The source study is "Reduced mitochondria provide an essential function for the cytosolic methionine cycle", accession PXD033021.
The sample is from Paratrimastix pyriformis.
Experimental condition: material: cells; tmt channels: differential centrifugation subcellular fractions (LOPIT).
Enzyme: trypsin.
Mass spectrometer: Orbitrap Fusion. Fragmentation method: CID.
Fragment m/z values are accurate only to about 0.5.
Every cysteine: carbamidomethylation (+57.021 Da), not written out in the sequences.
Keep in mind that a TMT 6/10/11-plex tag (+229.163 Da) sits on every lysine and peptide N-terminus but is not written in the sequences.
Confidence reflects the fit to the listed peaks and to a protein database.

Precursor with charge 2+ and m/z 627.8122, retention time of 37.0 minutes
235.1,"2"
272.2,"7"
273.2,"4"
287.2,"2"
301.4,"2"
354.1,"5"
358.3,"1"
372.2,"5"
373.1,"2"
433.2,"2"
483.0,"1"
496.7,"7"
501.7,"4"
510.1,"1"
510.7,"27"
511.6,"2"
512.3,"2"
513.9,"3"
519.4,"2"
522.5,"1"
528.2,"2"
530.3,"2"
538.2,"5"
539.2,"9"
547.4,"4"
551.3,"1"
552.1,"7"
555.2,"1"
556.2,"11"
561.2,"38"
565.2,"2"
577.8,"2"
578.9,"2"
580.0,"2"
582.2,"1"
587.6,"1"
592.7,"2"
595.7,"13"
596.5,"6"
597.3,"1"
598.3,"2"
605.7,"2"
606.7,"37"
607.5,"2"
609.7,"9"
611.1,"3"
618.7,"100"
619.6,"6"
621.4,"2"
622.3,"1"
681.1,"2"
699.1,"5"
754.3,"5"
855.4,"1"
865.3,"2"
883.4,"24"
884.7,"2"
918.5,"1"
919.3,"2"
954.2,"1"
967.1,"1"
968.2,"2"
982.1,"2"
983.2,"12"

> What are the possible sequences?
AGPTPTEHTD
ID confidence: 99%

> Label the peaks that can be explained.
618.7 precursor-H2O++, 561.2 b9++, 510.7 b8++, 883.4 b7, 556.2 b4, 539.2 b4-NH3, 538.2 b4-H2O, 699.1 y6, 372.2 y3, 354.1 y3-H2O, 754.3 b6, 235.1 y2, 373.1 y3 isotope